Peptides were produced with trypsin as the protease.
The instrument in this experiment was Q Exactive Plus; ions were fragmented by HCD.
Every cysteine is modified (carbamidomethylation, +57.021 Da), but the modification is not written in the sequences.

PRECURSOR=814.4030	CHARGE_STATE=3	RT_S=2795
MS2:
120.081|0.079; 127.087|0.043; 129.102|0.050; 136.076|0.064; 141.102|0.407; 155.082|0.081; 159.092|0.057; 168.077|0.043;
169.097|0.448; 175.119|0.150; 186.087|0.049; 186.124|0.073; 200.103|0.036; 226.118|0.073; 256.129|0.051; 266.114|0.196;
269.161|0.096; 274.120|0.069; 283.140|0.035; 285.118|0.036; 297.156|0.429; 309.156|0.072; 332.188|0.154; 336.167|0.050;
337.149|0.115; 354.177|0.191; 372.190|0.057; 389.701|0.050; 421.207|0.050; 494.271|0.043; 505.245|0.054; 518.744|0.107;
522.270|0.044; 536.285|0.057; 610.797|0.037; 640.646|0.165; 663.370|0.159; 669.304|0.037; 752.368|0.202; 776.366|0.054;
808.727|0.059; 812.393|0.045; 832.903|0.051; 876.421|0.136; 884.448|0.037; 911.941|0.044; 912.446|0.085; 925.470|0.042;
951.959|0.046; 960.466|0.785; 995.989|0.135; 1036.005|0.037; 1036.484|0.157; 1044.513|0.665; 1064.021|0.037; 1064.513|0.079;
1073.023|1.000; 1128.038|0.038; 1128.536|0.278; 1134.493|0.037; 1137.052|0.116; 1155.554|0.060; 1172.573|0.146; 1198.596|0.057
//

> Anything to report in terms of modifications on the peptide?
None.

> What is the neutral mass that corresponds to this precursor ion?
Neutral mass = 3 × (m/z − 1.00728) = 2440.187 Da.

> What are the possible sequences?
1. PAQGPAPASLTLWDEEDFQGRR - 0.99

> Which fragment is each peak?
120.081 -> immonium F | 127.087 -> internal GP-CO | 141.102 -> a2 | 155.082 -> internal GP | 159.092 -> immonium W | 169.097 -> b2 | 175.119 -> y1 | 186.087 -> internal QG | 200.103 -> internal AQ | 226.118 -> internal GPA | 256.129 -> internal PAS | 269.161 -> a3 | 283.140 -> internal QGP | 297.156 -> b3 | 332.188 -> y5^2 | 336.167 -> b4-H2O | 337.149 -> b4-NH3 | 354.177 -> b4 | 389.701 -> y6^2 | 494.271 -> a6 | 505.245 -> b6-NH3 | 518.744 -> y8^2 | 522.270 -> b6 | 663.370 -> y5 | 669.304 -> y10^2 | 776.366 -> y12^2 | 808.727 -> p-NH3^3 | 832.903 -> y13^2 | 876.421 -> y14^2 | 911.941 -> y15^2 | 912.446 -> y15^2 13C | 951.959 -> y16-NH3^2 | 960.466 -> y16^2 | 995.989 -> y17^2 | 1036.005 -> y18-NH3^2 | 1036.484 -> y8 | 1044.513 -> y18^2 | 1064.021 -> y19-H2O^2 | 1064.513 -> y19-NH3^2 | 1073.023 -> y19^2 | 1128.038 -> y20-H2O^2 | 1128.536 -> y20-NH3^2 | 1134.493 -> y9-NH3 | 1137.052 -> y20^2 | 1172.573 -> y21^2